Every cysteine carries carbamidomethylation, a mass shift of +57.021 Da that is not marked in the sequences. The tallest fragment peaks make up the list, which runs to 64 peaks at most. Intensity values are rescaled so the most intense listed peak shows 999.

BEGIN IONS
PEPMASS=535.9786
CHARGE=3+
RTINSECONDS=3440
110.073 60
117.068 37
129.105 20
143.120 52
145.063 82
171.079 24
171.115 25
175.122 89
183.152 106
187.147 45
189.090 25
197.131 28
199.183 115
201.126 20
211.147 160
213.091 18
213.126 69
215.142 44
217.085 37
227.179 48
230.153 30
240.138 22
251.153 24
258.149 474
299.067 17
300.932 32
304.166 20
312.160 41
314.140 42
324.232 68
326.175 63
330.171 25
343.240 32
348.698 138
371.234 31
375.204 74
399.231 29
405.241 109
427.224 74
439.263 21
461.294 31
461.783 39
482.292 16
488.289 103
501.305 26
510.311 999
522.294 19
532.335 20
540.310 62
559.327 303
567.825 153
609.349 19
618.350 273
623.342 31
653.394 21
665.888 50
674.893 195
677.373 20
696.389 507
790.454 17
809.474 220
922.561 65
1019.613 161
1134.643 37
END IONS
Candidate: SGLLTDPLLHAIAER, firm, 99%
Modified residues: none
Precursor error: +15.8 ppm
Explained intensity: 93%
Cleavages seen: 13 of 14
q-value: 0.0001
Protein match: Aldo/keto reductase (ytbE, A0A1D2LK16)
Taxon: Brochothrix thermosphacta
Neutral mass: 1604.914 Da
Order not fixed by the main ion series: S1-G2
Assignments:
ion	m/z
y9++	510.311
y6+	696.389
b3+	258.149
y5+	559.327
y11++	618.350
y7+	809.474
y12++	674.893
y9+	1019.613
internal-PL	211.147
y10++	567.825
y6++	348.698
internal-LL-CO	199.183
y7++	405.241
internal-PL-CO	183.152
y4+	488.289
y1+	175.122
b2+	145.063
y3+	375.204
internal-LTDP	427.224
internal-PLL	324.232
y8+	922.561
internal-DPL	326.175
immonium H	110.073
internal-GL-CO	143.120
y12-H2O++	665.888
internal-LL	227.179
internal-LT-CO	187.147
internal-LT	215.142
internal-TDP	314.140
internal-LTD-H2O	312.160
y8++	461.783
y10+	1134.643
a2+	117.068
internal-TD	217.085
a4+	343.240
internal-PLLH	461.294
b4+	371.234
a3+	230.153
internal-LT-H2O	197.131
y9-H2O++	501.305
internal-TD-CO	189.090
internal-GL	171.115
internal-LTD	330.171
internal-LH	251.153
b3-H2O+	240.138
internal-DPLL	439.263
internal-PLLHA	532.335
y2+	304.166
y11-H2O++	609.349
internal-DP	213.091

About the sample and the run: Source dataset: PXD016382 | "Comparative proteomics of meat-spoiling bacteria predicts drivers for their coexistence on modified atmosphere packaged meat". Sample details: material: bacterial cells; medium: meat simulation medium; time: exponential growth phase. Digested with trypsin. MS2 spectra: HCD, acquired on Q Exactive HF-X.